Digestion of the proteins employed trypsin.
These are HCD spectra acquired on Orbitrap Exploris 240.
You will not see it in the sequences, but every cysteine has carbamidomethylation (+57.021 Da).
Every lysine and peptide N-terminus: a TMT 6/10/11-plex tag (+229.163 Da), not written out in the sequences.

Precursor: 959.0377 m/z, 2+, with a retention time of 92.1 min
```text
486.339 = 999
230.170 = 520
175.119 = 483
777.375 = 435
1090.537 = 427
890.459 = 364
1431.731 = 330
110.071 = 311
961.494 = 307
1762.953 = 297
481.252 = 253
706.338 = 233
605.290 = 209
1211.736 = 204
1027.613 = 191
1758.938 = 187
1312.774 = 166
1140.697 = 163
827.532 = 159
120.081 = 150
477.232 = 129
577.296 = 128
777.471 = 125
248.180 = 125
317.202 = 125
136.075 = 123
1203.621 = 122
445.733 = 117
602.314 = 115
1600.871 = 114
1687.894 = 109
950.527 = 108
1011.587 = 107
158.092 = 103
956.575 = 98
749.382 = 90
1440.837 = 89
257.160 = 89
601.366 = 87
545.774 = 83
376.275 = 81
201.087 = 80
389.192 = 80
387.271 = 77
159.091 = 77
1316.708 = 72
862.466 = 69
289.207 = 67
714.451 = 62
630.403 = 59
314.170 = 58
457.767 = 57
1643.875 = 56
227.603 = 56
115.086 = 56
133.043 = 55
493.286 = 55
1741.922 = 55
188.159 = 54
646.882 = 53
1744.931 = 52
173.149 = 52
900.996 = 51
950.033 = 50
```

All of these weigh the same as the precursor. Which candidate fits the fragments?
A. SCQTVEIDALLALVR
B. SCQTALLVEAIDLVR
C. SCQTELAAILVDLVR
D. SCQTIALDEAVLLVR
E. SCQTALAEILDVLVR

The answer is SCQTALAEILDVLVR, option E. The number of matched b and y ions is 11 for A, 16 for B, 17 for C, 14 for D and 25 for E.

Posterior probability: 0.99
Peak annotations: 133.043 is immonium C(cam); 158.092 is y1-NH3; 175.119 is y1; 201.087 is internal-AE; 230.170 is whole tag; 257.160 is y2-NH3; 289.207 is a1; 314.170 is internal-LAE; 317.202 is b1; 387.271 is y3; 477.232 is b2; 486.339 is y4; 577.296 is a3; 601.366 is y5; 605.290 is b3; 706.338 is b4; 714.451 is y6; 749.382 is a5; 777.375 is b5; 827.532 is y7; 862.466 is a6; 890.459 is b6; 950.033 is prec-H2O²⁺; 950.527 is prec-NH3²⁺; 956.575 is y8; 961.494 is b7; 1027.613 is y9; 1090.537 is b8; 1140.697 is y10; 1203.621 is b9; 1211.736 is y11; 1312.774 is y12; 1316.708 is b10; 1431.731 is b11; 1440.837 is y13; 1600.871 is y14; 1643.875 is b13